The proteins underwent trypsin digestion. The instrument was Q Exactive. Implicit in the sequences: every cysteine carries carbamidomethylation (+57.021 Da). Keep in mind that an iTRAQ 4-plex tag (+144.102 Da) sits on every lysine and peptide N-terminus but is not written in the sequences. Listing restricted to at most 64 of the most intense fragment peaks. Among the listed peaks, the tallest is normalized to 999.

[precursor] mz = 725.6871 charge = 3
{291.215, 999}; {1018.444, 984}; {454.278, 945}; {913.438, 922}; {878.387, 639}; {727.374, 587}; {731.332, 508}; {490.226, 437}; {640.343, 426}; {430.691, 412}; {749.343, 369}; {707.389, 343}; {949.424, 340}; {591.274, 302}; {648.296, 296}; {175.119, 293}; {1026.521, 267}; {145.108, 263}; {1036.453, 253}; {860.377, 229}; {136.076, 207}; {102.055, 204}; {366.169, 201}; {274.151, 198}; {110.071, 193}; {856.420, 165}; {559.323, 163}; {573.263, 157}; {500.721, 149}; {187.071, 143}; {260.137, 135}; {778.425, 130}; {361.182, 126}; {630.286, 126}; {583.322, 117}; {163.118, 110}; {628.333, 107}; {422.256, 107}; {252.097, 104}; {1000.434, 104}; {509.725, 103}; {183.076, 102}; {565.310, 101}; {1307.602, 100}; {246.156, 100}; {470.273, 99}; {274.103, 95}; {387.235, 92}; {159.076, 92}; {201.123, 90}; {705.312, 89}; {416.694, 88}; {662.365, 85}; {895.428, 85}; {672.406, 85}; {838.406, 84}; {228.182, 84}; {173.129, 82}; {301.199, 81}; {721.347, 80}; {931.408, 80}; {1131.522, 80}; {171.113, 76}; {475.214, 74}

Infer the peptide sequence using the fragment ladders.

Precursor (3+) at m/z 725.6871: neutral mass 2174.039 Da.

y series from the C-terminal end, starting value H2O + H+ (19.018):
y1 291.215: +272.197 = K(+144.10)
y2 454.278: +163.063 = Y
y3 583.322: +129.044 = E
y4 640.343: +57.021 = G
y5 727.374: +87.031 = S
y6 856.420: +129.046 = E
y7 913.438: +57.018 = G
y8 1026.521: +113.083 = L/I
What remains between the final y ion and the whole peptide (MH+)? 1148.53 = a gap that this step does not resolve

For the b series, read from the N-terminus and start from a proton (1.007):
b1 260.137: +259.130 = D with the terminal +144.10
b2 361.182: +101.045 = T
b3 490.226: +129.044 = E
b4 591.274: +101.048 = T
b5 648.296: +57.022 = G
b6 749.343: +101.047 = T
b7 878.387: +129.044 = E
b8 949.424: +71.037 = A
b9 1036.453: +87.029 = S

From b 1036.453, y 1026.521 and the neutral mass: 113.08 = L/I

The match is the peptide DTETGTEASILGESGEYK. Its calculated mass is 2174.047 Da. These steps cannot tell L from I.

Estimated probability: 99%
Fragment ions:
m/z 291.215: y1 +K
m/z 454.278: y2 +Y
m/z 583.322: y3 +E
m/z 640.343: y4 +G
m/z 727.374: y5 +S
m/z 856.420: y6 +E
m/z 913.438: y7 +G
m/z 1026.521: y8 +L
m/z 260.137: b1 +D
m/z 361.182: b2 +T
m/z 490.226: b3 +E
m/z 591.274: b4 +T
m/z 648.296: b5 +G
m/z 749.343: b6 +T
m/z 878.387: b7 +E
m/z 949.424: b8 +A
m/z 1036.453: b9 +S
m/z 565.310: y3-H2O
m/z 838.406: y6-H2O
m/z 895.428: y7-H2O
m/z 573.263: b4-H2O
m/z 630.286: b5-H2O
m/z 731.332: b6-H2O
m/z 860.377: b7-H2O
m/z 931.408: b8-H2O
m/z 1018.444: b9-H2O
m/z 1131.522: b10-H2O
m/z 721.347: a6
m/z 159.076: internal TG
m/z 171.113: internal LG
m/z 173.129: internal SI-CO
m/z 187.071: internal GE
m/z 201.123: internal SI
m/z 274.103: internal GES
m/z 102.055: immonium E
m/z 136.076: immonium Y
m/z 145.108: cleaved tag